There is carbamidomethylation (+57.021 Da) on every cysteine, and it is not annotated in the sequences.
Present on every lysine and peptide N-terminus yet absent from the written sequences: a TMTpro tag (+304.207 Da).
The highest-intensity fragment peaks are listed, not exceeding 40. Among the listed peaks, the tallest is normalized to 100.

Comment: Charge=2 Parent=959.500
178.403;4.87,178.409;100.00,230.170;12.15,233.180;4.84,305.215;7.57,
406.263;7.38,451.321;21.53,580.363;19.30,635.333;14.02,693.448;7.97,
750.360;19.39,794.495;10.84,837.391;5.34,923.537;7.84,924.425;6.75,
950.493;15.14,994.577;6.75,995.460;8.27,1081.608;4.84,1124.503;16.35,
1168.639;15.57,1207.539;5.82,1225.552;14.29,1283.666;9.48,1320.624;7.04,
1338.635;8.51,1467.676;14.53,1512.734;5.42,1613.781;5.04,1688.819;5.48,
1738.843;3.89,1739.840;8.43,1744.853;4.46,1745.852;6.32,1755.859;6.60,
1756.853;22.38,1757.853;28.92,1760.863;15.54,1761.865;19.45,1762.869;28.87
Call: TNDDSSAETIEK (confident)
Modifications: only the fixed ones | Elemental formula: C67[13C]14H134N16[15N]4O32 | Theoretical neutral mass: 1916.9824 Da | Intensity explained: 48% | Backbone bonds with an ion: 10 of 11 | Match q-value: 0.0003 | From protein: X-linked retinitis pigmentosa GTPase regulator (RPGR, Q92834) | Residues: 891-902 | Protein's organism: Homo sapiens | Observed mass: 1916.985 Da
Matched peaks:
y1	451.32
b4	750.36
y2	580.36
b8	1124.50
y8	1168.64
precursor-18(2+)	950.49
b11	1467.68
b9	1225.55
b3	635.33
y4	794.50
y9	1283.67
b10	1338.64
b7	995.46
y3	693.45
y5	923.54
cleaved tag	305.22
b1	406.26
b10-18	1320.62
b6	924.43
y6	994.58
b9-18	1207.54
y11	1512.73
b5	837.39
y7	1081.61

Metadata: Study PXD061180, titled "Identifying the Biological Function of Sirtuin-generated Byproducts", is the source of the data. The material is from Homo sapiens. Conditions of this sample: strain: HCT116; material: cell lysate; extract: soluble fraction after 48-58 °C heat gradient; multiplexed treatments: water control, O-acetyl-ADP-ribose, ADP-ribose, nicotinamide, NAD, AMP (1 mM each). Cleaved with trypsin. Precursors were fragmented using HCD; instrument: Orbitrap Fusion Lumos.